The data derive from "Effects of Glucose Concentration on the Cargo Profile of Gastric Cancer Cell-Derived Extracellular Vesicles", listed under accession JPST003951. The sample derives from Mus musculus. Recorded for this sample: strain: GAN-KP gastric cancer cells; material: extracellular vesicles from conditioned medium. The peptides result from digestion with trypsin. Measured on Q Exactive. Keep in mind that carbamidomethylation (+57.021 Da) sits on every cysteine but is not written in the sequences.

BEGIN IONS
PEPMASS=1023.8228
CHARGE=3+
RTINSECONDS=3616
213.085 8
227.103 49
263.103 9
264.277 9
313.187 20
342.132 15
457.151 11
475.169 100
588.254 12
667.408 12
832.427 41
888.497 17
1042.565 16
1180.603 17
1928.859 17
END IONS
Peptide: YREVNGLPIMESNYFDPSKIQLPEDD
Match probability: 0.60
Not ruled out: n/a
Observed mass: 3068.447 Da
Annotated peaks: int(DP) 213.085, int(PE) 227.103, int(FD) 263.103, int(PSK) 313.187, int(PED) 342.132, y4-18 457.151, y4 475.169, y5 588.254, int(PSKIQL) 667.408, b7 832.427, b9 1042.565, b16 1928.859